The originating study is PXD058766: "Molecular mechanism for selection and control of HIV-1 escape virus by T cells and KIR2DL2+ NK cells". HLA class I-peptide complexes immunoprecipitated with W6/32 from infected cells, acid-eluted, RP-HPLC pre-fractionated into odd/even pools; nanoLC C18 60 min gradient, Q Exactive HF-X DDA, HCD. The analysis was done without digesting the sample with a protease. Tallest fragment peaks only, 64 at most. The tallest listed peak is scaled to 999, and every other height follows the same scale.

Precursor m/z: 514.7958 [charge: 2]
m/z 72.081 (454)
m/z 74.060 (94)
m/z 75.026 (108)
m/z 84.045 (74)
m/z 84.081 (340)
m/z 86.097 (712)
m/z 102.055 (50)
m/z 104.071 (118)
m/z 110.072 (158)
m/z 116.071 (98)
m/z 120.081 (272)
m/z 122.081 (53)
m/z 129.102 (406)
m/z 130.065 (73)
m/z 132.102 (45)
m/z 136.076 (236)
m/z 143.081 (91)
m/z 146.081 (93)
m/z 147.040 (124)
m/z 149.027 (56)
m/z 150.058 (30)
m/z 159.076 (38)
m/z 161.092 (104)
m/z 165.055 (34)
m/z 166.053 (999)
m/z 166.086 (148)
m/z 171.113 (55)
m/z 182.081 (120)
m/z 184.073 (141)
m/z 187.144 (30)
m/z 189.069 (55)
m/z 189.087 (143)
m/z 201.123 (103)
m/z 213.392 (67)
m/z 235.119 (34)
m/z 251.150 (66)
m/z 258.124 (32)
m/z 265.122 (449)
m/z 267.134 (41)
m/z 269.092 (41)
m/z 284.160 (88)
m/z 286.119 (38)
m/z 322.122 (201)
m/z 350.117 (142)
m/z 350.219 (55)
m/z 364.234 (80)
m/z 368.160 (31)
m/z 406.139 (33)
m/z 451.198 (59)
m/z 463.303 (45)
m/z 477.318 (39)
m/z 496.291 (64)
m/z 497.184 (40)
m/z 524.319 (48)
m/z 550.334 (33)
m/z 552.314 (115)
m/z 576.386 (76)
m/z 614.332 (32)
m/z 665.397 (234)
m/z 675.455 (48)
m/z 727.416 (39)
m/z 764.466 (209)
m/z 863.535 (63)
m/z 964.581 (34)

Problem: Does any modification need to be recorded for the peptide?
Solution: Reportable modification: yes; oxidation on M9.

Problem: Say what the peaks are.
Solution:
mz,ion
166.05,y1
265.12,y2
614.33,y5
727.42,y6
189.09,b2
552.31,b5
665.40,b6
764.47,b7
863.54,b8
102.06,y1-CH4SO
201.12,y2-CH4SO
550.33,y5-CH4SO
284.16,b3-H2O
161.09,a2
524.32,a5
251.15,internal LH
350.22,internal HLV
364.23,internal ILH
463.30,internal LHLV
477.32,internal ILHL
72.08,immonium V
74.06,immonium T
86.10,immonium L/I
110.07,immonium H

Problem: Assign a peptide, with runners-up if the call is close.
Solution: STILHLVVM(ox) - 99%

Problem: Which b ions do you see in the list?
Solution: b2, b5, b6, b7 and b8.

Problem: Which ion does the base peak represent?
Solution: m/z 166.053 is assigned as y1, that is, the last residue (M), charge 1+.

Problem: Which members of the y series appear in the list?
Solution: y1, y2, y5 and y6.